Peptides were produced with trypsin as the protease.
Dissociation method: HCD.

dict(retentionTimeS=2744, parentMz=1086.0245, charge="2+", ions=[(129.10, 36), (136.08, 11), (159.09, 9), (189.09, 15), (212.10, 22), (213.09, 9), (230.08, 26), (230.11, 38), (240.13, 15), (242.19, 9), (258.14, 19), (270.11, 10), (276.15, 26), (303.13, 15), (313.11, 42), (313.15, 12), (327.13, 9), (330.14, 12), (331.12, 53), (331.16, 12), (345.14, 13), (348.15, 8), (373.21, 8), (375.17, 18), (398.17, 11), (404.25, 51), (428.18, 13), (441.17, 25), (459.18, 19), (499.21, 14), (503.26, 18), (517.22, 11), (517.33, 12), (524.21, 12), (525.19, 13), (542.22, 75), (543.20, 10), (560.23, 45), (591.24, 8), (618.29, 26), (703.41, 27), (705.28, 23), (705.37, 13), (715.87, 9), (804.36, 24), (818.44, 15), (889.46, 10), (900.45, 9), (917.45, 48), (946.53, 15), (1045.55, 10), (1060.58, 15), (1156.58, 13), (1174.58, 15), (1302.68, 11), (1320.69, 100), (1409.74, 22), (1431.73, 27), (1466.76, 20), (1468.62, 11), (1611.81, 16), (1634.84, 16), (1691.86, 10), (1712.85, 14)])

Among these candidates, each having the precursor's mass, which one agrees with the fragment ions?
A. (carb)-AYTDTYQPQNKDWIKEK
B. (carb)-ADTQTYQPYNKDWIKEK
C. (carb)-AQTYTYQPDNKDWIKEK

Answer: B
The number of matched b and y ions is 8 for A, 15 for B and 8 for C.

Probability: 99%
Interpreted peaks: {"y1-18": 129.10, "Imm-Y": 136.08, "Imm-W": 159.09, "internal TQ-18": 212.10, "b2": 230.08, "internal TQ": 230.11, "internal IK": 242.19, "y2-18": 258.14, "y2": 276.15, "a3": 303.13, "b3-18": 313.11, "internal TQT-18": 313.15, "internal DTQ-18": 327.13, "b3": 331.12, "internal TQT": 331.16, "internal DTQ": 345.14, "internal PYN": 375.17, "y3": 404.25, "b4-18": 441.17, "b4": 459.18, "internal PYNK": 503.26, "y4": 517.33, "b5-18": 542.22, "b5-17": 543.20, "b5": 560.23, "internal PYNKD": 618.29, "y5": 703.41, "b6-18": 705.28, "y11-18^2": 715.87, "internal PYNKDW": 804.36, "y6": 818.44, "y7": 946.53, "y8": 1060.58, "y10-18": 1302.68, "y10": 1320.69, "y11-17": 1431.73, "b12": 1468.62, "y12": 1611.81, "y13": 1712.85}